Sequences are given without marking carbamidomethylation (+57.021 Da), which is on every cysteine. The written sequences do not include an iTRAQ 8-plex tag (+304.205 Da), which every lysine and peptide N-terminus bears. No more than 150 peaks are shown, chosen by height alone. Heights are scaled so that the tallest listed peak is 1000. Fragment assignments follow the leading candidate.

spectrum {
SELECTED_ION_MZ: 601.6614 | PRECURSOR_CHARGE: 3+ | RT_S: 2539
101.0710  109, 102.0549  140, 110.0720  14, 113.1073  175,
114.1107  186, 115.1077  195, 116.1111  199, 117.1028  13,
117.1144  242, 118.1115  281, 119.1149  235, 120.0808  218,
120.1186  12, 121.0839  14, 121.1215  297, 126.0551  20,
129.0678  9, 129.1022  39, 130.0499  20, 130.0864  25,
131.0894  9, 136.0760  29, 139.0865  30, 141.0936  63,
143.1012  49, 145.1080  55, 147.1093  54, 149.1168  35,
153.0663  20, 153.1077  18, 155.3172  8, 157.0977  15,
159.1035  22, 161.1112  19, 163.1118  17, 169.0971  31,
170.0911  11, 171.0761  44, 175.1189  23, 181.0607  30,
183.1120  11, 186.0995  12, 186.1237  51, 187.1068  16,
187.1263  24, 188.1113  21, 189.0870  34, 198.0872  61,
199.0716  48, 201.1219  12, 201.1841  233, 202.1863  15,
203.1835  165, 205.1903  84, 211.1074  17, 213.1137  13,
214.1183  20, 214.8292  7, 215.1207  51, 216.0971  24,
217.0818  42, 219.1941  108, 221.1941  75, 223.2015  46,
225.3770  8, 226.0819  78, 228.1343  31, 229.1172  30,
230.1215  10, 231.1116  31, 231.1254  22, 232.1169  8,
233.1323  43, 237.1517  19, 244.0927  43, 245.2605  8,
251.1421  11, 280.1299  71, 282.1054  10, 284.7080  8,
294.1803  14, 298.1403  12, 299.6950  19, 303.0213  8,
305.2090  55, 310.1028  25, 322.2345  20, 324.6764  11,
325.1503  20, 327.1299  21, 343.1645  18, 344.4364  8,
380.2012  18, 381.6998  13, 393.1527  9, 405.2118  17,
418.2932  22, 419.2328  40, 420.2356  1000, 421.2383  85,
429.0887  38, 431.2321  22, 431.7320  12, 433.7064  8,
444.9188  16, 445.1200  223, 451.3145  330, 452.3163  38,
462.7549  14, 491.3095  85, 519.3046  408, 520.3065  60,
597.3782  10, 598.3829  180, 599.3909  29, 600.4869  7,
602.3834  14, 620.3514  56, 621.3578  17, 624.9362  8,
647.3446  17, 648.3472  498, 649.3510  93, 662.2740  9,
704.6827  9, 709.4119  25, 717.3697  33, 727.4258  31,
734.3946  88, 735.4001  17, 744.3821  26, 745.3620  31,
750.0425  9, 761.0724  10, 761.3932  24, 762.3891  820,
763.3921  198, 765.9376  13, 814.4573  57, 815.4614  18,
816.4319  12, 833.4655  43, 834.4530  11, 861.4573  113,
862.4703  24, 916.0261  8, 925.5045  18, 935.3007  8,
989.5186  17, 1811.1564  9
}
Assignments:
  451.3145 y1
  598.3829 y2
  299.6950 y2++
  727.4258 y3
  814.4573 y4
  420.2356 b1
  519.3046 b2
  648.3472 b3
  762.3891 b4
  861.4573 b5
  989.5186 b6
  709.4119 y3-H2O
  462.7549 y5-H2O++
  744.3821 b4-H2O
  745.3620 b4-NH3
  491.3095 a2
  620.3514 a3
  734.3946 a4
  833.4655 a5
  186.1237 int(NV-CO)
  189.0870 int(SE-CO)
  198.0872 int(QS-H2O)
  199.0716 int(SE-H2O)
  201.1219 int(VE-CO)
  211.1074 int(VE-H2O)
  214.1183 int(NV)
  216.0971 int(QS)
  217.0818 int(SE)
  226.0819 int(EN-H2O)
  228.1343 int(VQ)
  229.1172 int(VE)
  244.0927 int(EN)
  325.1503 int(VEN-H2O)
  343.1645 int(VEN)
  101.0710 imm(Q)
  102.0549 imm(E)
  305.2090 intact tag
  113.1073 reporter ion
  114.1107 reporter ion
  115.1077 reporter ion
  116.1111 reporter ion
  117.1028 reporter ion
  117.1144 reporter ion
  118.1115 reporter ion
  119.1149 reporter ion
  120.1186 reporter ion
  121.1215 reporter ion
  230.1215 int(VE) 13C
  421.2383 b1 13C
  452.3163 y1 13C
  520.3065 b2 13C
  599.3909 y2 13C
  621.3578 a3 13C
  649.3510 b3 13C
  735.4001 a4 13C
  763.3921 b4 13C
  815.4614 y4 13C
  862.4703 b5 13C
Best candidate: DVENVQSEFK (confidence 99%)
Modifications: only the fixed ones | Molecular formula: C65[13C]14H127N19[15N]2O26 | Precursor error: -2.6 ppm | Bond coverage: 9 of 9 | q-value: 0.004

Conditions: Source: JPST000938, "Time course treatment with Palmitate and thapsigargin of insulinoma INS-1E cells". This one is from Rattus rattus. Sample details: material: INS-1E insulinoma cells; strain: INS-1E. Enzyme used for proteolysis: trypsin. Instrument: LTQ Orbitrap Velos; fragmentation: HCD.